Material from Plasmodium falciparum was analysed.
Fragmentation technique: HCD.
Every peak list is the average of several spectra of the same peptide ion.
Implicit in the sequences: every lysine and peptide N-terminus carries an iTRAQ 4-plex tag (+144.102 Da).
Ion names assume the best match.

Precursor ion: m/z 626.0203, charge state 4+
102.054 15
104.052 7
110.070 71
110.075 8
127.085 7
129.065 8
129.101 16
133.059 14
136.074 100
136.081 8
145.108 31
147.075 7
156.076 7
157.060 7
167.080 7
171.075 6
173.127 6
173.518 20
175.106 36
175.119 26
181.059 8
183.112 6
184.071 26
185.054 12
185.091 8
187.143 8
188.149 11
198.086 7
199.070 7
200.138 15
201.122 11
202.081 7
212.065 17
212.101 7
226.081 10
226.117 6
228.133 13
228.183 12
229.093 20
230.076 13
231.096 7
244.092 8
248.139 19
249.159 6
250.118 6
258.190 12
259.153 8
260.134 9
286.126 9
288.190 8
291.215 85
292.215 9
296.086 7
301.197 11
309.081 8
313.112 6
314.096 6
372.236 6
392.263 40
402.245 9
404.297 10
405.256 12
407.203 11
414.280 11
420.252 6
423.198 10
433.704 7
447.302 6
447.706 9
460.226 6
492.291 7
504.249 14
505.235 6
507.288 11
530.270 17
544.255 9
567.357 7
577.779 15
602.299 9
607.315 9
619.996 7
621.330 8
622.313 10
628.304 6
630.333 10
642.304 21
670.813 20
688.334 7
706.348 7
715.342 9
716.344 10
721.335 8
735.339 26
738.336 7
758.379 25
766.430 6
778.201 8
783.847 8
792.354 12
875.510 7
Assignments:
y1: 291.215
y2: 392.263
y3: 507.288
y4: 622.313
b2: 423.198
b6^2+: 447.706
b7^2+: 504.249
b8^2+: 577.779
b9^2+: 642.304
b10^2+: 670.813
b11^2+: 735.339
b12^2+: 792.354
b12-NH3^2+: 783.847
imm E: 102.054
imm Y: 136.074
intact tag: 145.108
y1 13C: 292.215
Peptide call: YDEGREIFEGENT[Phospho]DDDTK - 99%
Mods: phosphorylation on T13
Chemical formula: C96[13C]6H154N25[15N]2O44P
Calculated monoisotopic mass: 2500.0523 Da
Explained intensity: 33%
Bond coverage: 12 of 17
Order not shown by the fragments: Y1-D2, E3-E6, T13-D14